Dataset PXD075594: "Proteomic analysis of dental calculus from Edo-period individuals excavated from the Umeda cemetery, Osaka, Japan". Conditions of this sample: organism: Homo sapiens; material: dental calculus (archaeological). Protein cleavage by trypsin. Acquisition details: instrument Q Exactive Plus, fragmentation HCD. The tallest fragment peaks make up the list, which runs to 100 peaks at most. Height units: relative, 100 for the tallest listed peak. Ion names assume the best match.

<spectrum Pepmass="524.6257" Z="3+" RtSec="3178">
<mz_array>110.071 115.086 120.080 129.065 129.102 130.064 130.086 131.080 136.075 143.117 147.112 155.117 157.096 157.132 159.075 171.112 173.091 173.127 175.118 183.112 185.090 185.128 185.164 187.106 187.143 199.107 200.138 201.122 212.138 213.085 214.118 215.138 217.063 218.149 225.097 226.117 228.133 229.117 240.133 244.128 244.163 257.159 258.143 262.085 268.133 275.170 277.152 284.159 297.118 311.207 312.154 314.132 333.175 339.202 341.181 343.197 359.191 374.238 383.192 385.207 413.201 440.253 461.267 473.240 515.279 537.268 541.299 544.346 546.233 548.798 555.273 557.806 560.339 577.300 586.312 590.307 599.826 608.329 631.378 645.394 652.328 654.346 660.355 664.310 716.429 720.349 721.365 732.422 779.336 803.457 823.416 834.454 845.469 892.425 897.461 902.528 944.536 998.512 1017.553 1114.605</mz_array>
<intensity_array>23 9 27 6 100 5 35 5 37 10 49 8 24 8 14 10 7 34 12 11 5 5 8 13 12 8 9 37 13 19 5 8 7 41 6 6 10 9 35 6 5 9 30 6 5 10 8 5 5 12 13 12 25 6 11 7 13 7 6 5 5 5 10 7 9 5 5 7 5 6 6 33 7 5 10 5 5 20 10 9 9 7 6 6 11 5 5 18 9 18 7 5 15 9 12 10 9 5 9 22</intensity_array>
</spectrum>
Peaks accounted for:
- y1 +K, 147.11
- y2 +A, 218.15
- y3 +N(+0.98), 333.18
- y4 +K, 461.27
- y5 +V, 560.34
- y6 +A, 631.38
- y7 +T, 732.42
- y8 +A, 803.46
- y9 +V, 902.53
- y10 +D, 1017.55
- y11 +P, 1114.61
- y11²⁺, 557.81
- y12²⁺ +T, 608.33
- b2 +VG, 157.10
- b3 +T, 258.14
- y1-NH3, 130.09
- y2-H2O, 200.14
- y2-NH3, 201.12
- y11-H2O²⁺, 548.80
- b3-H2O, 240.13
- b4-H2O, 339.20
- b7-H2O, 652.33
- a2, 129.10
- int GT-CO, 131.08
- int VA-CO, 143.12
- int GT, 159.08
- int VA, 171.11
- int AT, 173.09
- int PD-CO, 185.09
- int TP, 199.11
- int PD, 213.09
- int KN(+0.98), 244.13
- int PDV, 312.15
- int TPD, 314.13
- int VKN(+0.98), 343.20
- int GTVT, 359.19
- int PDVA, 383.19
- int VTPD, 413.20
- int PDVATA, 555.27
First choice: VGTVTPDVATAVKN(+0.98)AK
Probability correct: 99%
PTMs: deamidation on N14; Elemental formula: C68H118N18O24; Theoretical neutral mass: 1570.8566 Da; Explained intensity: 56%; Bond coverage: 14 of 15; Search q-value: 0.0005; Precursor neutral mass: 1570.855 Da; Order not shown by the fragments: V1-G2